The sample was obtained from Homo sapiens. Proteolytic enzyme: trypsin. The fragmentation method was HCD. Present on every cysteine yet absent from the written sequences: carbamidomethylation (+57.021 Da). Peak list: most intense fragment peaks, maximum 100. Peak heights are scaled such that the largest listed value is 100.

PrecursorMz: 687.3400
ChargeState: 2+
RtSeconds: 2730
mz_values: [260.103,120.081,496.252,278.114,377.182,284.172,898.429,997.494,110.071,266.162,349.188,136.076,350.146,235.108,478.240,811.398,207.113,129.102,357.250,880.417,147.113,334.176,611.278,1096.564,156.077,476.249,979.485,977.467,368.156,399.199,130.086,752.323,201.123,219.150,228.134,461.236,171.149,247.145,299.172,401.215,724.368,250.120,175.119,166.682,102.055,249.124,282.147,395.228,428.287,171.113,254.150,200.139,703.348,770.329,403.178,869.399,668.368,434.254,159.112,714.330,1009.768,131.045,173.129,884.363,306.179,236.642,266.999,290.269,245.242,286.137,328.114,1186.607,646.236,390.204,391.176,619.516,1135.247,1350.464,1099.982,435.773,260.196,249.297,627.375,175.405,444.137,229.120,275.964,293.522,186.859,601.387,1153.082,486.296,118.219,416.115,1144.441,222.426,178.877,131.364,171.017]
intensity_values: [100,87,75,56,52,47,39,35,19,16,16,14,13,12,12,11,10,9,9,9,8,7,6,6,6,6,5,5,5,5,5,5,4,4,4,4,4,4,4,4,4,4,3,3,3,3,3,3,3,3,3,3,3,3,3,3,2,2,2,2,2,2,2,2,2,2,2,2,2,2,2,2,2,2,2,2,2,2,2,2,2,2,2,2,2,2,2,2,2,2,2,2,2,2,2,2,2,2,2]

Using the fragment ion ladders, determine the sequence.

The neutral mass is 1372.665 Da for the 2+ precursor at m/z 687.3400.

Stepping through the y ions from the C-terminus, beginning from water plus a proton (19.018):
y1 147.113: +128.095 = K
y2 284.172: +137.059 = H
y3 399.199: +115.027 = D
y4 496.252: +97.053 = P
y5 611.278: +115.026 = D
y6 724.368: +113.090 = L/I
y7 811.398: +87.030 = S
y8 898.429: +87.031 = S
y9 997.494: +99.065 = V
y10 1096.564: +99.070 = V
From the last y ion up to MH+: 277.11 = possibly N + Y (order not shown)

b series, N-terminal end first, starting from the mass of a proton (1.007):
b1 131.045: +130.038 = S with the terminal +43.01
b2 278.114: +147.069 = F
b3 377.182: +99.068 = V
b4 476.249: +99.067 = V

The peptide matched here is (carb)-SFVVSSLDPDHK; its mass is calculated as 1372.662 Da. Note that the steps do not separate L from I.

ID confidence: 99%
Peaks accounted for:
| m/z | ion |
|---|---|
| 147.113 | y1 |
| 284.172 | y2 |
| 399.199 | y3 |
| 496.252 | y4 |
| 611.278 | y5 |
| 724.368 | y6 |
| 811.398 | y7 |
| 898.429 | y8 |
| 997.494 | y9 |
| 1096.564 | y10 |
| 131.045 | b1 |
| 278.114 | b2 |
| 377.182 | b3 |
| 476.249 | b4 |
| 129.102 | y1-H2O |
| 130.086 | y1-NH3 |
| 266.162 | y2-H2O |
| 478.240 | y4-H2O |
| 880.417 | y8-H2O |
| 979.485 | y9-H2O |
| 260.103 | b2-H2O |
| 250.120 | a2 |
| 349.188 | a3 |
| 173.129 | int SL-CO |
| 201.123 | int SL |
| 219.150 | int FV-CO |
| 229.120 | int LD |
| 247.145 | int FV |
| 328.114 | int DPD |
| 350.146 | int PDH |
| 110.071 | immonium H |
| 120.081 | immonium F |